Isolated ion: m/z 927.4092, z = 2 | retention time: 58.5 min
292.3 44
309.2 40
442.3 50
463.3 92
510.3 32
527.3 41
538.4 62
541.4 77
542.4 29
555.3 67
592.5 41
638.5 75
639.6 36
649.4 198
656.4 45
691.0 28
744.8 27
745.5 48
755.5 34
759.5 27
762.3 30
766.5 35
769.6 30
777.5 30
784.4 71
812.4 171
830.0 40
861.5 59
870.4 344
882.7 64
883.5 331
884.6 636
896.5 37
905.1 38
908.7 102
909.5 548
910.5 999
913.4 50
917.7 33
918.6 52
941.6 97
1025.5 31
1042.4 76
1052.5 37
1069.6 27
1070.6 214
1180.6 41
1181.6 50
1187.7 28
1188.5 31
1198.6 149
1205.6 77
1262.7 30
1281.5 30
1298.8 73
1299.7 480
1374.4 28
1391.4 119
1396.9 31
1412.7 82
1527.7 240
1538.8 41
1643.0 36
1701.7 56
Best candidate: NPDDITQEEYGEFYK(+6.02) 99%
Modifications: a heavy SILAC label on K15 | Molecular formula: C76[13C]6H114N18O31 | Calculated monoisotopic mass: 1852.8099 Da | Error: -3.2 ppm | Protein's organism: Mus musculus | Observed mass: 1852.804 Da | Order taken from the database: P2-D3
Marked peaks: 1299.7 = y10+, 870.4 = y14++, 1527.7 = y12+, 1070.6 = y8+, 649.4 = y5+, 812.4 = y6+, 1198.6 = y9+, 1391.4 = b12+, 941.6 = y7+, 463.3 = y3+, 1412.7 = y11+, 1205.6 = b10+, 1042.4 = b9+, 784.4 = b7+, 555.3 = b5+, 538.4 = b5-NH3+, 1701.7 = b14+, 918.6 = precursor-H2O++, 442.3 = b4+, 1181.6 = y9-NH3+, 913.4 = b8+, 656.4 = b6+, 527.3 = a5+, 592.5 = y4+, 1180.6 = y9-H2O+, 1538.8 = b13+, 309.2 = b3-H2O+, 1052.5 = y8-H2O+, 896.5 = b8-NH3+, 766.5 = b7-H2O+, 1025.5 = b9-NH3+, 1188.5 = b10-NH3+, 1262.7 = b11+

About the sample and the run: In terms of species, the sample is from Mus musculus. Sample conditions: strain: TtT/GF; material: cultured cells; silac mix: vehicle (light) and TGFβ (heavy); fraction: fraction 1. Proteins were proteolysed with trypsin. The instrument was LTQ Orbitrap. Expect fragment mass errors of up to 0.5 m/z.